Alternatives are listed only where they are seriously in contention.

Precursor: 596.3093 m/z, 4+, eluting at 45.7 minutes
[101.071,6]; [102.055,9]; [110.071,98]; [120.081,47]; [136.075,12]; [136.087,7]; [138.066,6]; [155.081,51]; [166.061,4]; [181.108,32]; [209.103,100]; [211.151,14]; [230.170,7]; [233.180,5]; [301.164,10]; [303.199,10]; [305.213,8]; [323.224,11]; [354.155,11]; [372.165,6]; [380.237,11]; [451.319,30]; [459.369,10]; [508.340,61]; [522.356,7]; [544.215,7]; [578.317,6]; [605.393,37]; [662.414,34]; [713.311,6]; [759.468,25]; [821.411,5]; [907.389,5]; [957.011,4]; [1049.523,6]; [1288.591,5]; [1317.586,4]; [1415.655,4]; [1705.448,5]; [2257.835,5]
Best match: HAYGDQYRATDFVVPGPGK(+304.21) [99%]
Mods: a TMTpro tag on K19
Precursor error: -0.3 ppm
Bonds covered: 9 of 18
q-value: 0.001
Organism: Homo sapiens
Observed mass: 2381.208 Da
Residues the ladder does not order: H1-A2, G4-D5, Q6-F12
Interpreted peaks: 209.103: b2, 110.071: immonium H, 508.340: y2, 155.081: internal-PG, 120.081: immonium F, 605.393: y3, 662.414: y4, 181.108: a2, 451.319: y1, 759.468: y5, 136.075: immonium Y, 354.155: b3-H2O, 380.237: y5++, 303.199: y3++, 305.213: cleaved tag, 544.215: b5, 372.165: b3, 101.071: immonium Q, 713.311: b12++

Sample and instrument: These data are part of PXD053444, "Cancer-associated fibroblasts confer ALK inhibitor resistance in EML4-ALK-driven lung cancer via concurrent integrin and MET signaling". Organism(s): Homo sapiens. The study asks how cancer-associated fibroblasts make EML4-ALK-driven non-small cell lung cancer cells resistant to ALK kinase inhibitors. Cell-type-specific labelling with amino acid precursors (CTAP) was combined with TMTpro 16-plex expression proteomics to compare cancer cells in monoculture and in coculture with fibroblasts, treated with vehicle (DMSO) or an ALK inhibitor, with 4 replicates each. All runs here are high-pH fractions of one multiplexed pool. Experimental condition: run type: fraction series; extract: whole proteome (no phospho-enrichment); tmt channels: vehicle (DMSO) or ALK inhibitor (AL1), monoculture or coculture with fibroblasts, 4 replicates each; fraction: 11. The enzyme used for digestion was trypsin. Measured on Q Exactive (HCD).